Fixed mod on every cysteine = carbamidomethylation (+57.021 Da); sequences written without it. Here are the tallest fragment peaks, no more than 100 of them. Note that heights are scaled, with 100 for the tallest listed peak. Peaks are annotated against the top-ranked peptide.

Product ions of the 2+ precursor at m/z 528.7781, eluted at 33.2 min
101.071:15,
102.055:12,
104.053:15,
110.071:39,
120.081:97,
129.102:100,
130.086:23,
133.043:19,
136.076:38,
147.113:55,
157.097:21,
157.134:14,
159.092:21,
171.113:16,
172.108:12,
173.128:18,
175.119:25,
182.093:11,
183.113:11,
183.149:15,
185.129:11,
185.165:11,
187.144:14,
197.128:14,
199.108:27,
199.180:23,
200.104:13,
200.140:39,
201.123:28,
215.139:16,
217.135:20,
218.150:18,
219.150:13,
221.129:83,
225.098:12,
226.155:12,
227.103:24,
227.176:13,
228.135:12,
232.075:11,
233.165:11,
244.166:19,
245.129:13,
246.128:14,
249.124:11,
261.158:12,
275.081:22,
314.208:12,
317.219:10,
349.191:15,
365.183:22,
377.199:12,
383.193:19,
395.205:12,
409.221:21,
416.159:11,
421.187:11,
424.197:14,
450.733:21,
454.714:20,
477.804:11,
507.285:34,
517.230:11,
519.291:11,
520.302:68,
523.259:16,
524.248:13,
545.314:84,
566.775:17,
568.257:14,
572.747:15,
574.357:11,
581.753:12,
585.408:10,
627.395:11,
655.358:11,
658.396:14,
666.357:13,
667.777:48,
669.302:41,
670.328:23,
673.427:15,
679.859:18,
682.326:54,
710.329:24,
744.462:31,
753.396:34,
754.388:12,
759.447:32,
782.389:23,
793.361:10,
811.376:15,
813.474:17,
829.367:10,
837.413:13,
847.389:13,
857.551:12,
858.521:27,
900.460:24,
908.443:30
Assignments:
y1	147.113
y2	218.150
y3	317.219
y6	666.357
y7	753.396
y7 2+	377.199
y8	900.460
y8 2+	450.733
b1	157.097
y1-NH3	130.086
y2-H2O	200.140
y2-NH3	201.123
a1	129.102
internal PDVA	383.193
imm(H)	110.071
imm(F)	120.081
Putative IDs:
1. [Carbamyl]-IFSHPDVAK	likely, 75%
Measured neutral mass: 1055.542 Da

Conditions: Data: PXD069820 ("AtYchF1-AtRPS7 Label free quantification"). The material is from Arabidopsis thaliana. Conditions of this sample: material: whole seedlings; time: 11 days old. Proteins were proteolysed with trypsin. The spectra come from Orbitrap Fusion Lumos, and fragmentation was by HCD.